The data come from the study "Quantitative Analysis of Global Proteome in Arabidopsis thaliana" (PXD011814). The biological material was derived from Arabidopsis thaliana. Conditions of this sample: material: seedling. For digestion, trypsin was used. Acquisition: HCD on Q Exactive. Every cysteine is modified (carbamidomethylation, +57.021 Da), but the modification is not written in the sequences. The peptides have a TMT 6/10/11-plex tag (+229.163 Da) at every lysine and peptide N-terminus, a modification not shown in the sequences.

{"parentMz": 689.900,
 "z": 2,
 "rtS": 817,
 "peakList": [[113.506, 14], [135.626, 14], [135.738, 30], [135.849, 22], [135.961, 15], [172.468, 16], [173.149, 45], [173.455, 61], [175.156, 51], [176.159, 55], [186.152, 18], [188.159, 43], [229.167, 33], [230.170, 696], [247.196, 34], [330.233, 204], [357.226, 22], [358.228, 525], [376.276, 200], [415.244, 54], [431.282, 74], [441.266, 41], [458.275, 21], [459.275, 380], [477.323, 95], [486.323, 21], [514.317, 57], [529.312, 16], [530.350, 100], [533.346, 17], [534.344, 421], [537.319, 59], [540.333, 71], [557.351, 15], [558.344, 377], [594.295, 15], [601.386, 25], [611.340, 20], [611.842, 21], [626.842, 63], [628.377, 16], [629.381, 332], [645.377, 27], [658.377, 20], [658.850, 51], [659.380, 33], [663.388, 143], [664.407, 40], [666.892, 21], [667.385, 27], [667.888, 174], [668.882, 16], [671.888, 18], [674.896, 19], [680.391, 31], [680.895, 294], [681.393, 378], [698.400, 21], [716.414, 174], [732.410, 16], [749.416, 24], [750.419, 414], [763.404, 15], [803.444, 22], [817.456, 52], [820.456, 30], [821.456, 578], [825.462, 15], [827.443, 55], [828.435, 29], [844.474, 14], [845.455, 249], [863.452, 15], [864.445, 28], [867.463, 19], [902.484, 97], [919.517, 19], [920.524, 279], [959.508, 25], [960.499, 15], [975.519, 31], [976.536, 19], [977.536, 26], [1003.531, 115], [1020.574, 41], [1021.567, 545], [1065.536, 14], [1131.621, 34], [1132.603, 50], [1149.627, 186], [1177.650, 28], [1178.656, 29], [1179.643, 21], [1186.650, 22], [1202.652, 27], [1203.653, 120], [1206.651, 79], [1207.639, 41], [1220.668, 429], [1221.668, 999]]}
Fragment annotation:
y1 +K	376.28
y2 +T	477.32
y3 +G	534.34
y4 +E	663.39
y5 +S	750.42
y6 +A	821.46
y7 +V	920.52
y8 +T	1021.57
b1 +Q	358.23
b2 +T	459.28
b3 +V	558.34
b4 +A	629.38
b5 +S	716.41
b6 +E	845.46
b7 +G	902.48
b8 +T	1003.53
y4-H2O	645.38
y5-H2O	732.41
y6-H2O	803.44
b2-H2O	441.27
b3-H2O	540.33
b5-H2O	698.40
b6-H2O	827.44
b6-NH3	828.44
a1	330.23
a2	431.28
a3	530.35
a4	601.39
a6	817.46
parent-H2O++	680.90
parent-NH3++	681.39
tag ion	230.17
Candidates, best first: {"QTVASEGTK": "99%"}
Molecular formula: C53[13C]8H105N13[15N]2O20 | Bonds covered: 8 of 8 | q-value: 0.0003 | Precursor neutral mass: 1377.785 Da | Residues the ladder does not order: none